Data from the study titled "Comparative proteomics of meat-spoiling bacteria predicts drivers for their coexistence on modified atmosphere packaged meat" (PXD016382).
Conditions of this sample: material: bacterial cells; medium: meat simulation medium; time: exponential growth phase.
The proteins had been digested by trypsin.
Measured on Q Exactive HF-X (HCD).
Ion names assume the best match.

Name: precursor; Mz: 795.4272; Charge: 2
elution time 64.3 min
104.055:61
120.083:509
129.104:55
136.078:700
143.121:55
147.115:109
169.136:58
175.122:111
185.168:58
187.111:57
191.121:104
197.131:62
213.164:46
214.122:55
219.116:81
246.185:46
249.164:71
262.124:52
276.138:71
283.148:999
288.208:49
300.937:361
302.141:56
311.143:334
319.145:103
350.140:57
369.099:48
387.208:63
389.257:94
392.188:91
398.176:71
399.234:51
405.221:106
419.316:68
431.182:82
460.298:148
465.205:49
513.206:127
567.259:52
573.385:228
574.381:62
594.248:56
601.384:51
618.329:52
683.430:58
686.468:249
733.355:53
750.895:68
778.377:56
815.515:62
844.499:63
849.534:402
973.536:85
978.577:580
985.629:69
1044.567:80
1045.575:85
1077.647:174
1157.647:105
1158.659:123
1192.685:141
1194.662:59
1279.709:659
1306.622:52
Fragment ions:
| m/z | ion |
|---|---|
| 283.15 | a2 |
| 136.08 | Y immonium |
| 1279.71 | y11 |
| 978.58 | y8 |
| 120.08 | F immonium |
| 849.53 | y7 |
| 311.14 | b2 |
| 686.47 | y6 |
| 573.39 | y5 |
| 1077.65 | y9 |
| 460.30 | y4 |
| 1192.69 | y10 |
| 513.21 | b4 |
| 175.12 | y1 |
| 389.26 | y3 |
| 392.19 | int VEY |
| 431.18 | int SDVE |
| 398.18 | b3 |
| 350.14 | int FSD |
| 302.14 | int SDV |
| 288.21 | y2 |
Best match: YFSDVEYIIATIR (almost certain, 99%)
Calculated monoisotopic mass: 1588.8137 Da
Share of listed intensity explained: 65%
Backbone bonds with an ion: 11 of 12
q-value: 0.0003